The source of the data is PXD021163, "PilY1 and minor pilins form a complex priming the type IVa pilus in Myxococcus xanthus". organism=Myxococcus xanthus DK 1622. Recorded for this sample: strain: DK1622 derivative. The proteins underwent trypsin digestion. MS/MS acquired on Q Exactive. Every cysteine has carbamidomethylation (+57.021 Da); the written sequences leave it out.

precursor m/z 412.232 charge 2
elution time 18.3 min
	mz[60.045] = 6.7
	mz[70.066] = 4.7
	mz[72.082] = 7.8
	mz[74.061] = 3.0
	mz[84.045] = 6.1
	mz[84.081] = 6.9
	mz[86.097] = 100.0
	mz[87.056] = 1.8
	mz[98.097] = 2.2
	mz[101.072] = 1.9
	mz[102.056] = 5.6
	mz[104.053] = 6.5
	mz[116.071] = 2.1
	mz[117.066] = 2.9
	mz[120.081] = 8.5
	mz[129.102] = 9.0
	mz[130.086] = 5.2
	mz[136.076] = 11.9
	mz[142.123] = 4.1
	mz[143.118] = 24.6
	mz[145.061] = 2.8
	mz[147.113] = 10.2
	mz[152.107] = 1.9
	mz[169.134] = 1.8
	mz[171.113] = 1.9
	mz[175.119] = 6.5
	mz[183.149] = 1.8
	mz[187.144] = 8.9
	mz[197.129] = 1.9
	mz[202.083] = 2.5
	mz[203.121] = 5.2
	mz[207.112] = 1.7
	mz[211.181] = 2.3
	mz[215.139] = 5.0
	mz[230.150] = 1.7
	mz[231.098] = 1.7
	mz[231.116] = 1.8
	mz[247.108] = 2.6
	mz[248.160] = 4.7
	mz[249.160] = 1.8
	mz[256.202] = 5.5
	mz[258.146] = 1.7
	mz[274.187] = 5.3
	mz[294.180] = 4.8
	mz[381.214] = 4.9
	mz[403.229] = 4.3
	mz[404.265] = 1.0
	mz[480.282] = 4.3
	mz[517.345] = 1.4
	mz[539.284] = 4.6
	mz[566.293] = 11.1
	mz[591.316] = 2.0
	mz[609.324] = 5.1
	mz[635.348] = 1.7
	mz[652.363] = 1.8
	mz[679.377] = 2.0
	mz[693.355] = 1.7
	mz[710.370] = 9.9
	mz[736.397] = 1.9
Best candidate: LTEVSFK (prob. 0.99)
Modified residues: none
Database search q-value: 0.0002
Protein match: Outer membrane efflux protein domain protein (MXAN_6487, Q1CYB4)
Identified fragments: 147.113 y1, 294.180 y2, 381.214 y3, 480.282 y4, 609.324 y5, 710.370 y6, 215.139 b2, 129.102 y1-H2O, 130.086 y1-NH3, 591.316 y5-H2O, 693.355 y6-NH3, 197.129 b2-H2O, 187.144 a2, 403.229 p-H2O++, 231.098 TE internal, 60.045 imm. S, 72.082 imm. V, 74.061 imm. T, 84.045 imm. E-H2O, 84.081 imm. K-NH3, 86.097 imm. L/I, 102.056 imm. E, 120.081 imm. F
Further peaks fit a co-eluting peptide: SGLYEVR (2+, m/z 412.22): 145.061 b2, 175.119 y1, 258.146 b3, 274.187 y2, 566.293 y4, 679.377 y5, 736.397 y6